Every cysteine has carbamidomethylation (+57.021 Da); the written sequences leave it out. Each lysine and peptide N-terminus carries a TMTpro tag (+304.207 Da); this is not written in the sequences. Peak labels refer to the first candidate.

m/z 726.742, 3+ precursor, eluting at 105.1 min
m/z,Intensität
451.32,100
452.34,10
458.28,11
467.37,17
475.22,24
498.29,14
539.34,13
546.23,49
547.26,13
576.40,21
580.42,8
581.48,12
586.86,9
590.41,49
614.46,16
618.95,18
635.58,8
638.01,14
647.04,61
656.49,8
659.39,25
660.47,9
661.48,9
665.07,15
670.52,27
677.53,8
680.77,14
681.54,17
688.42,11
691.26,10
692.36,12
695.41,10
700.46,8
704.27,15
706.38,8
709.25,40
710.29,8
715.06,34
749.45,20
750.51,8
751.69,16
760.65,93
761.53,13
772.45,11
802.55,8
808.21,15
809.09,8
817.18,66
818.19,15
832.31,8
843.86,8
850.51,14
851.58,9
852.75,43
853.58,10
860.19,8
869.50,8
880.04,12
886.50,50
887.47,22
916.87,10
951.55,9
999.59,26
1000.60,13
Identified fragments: 475.22 y4 | 539.34 b2 | 546.23 y5 | 547.26 y5 M+1 | 590.41 b8^2 | 614.46 y11^2 | 647.04 b9^2 | 659.39 y6 | 660.47 y6 M+1 | 665.07 y12^2 | 749.45 b4 | 750.51 b4 M+1 | 760.65 b11^2 | 772.45 y7 | 817.18 b12^2 | 850.51 b5 | 851.58 b5 M+1 | 852.75 b13^2 | 869.50 y8-17 | 886.50 y8 | 887.47 y8 M+1 | 951.55 b6 | 999.59 y9 | 1000.60 y9 M+1
First choice: FSPLTTN[+0.9840]LINLLAENGR (0.95)
Matched intensity: 52%; Source protein: ATP synthase peripheral stalk subunit OSCP, mitochondrial (ATP5PO, P48047); Species: Homo sapiens; Residues the ladder does not order: F1-S2, P3-L4, N7-L8, E14-R17

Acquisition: Biological source: Homo sapiens. Sample conditions: material: retina (macular punch inferior to fovea); mixed in multiplex: post-mortem interval 12 h and 18 h, 7 donors; fraction: high pH fraction 32% acetonitrile. The protease here was trypsin. Acquisition: CID on Orbitrap Eclipse. Expect fragment mass errors of up to 0.5 m/z.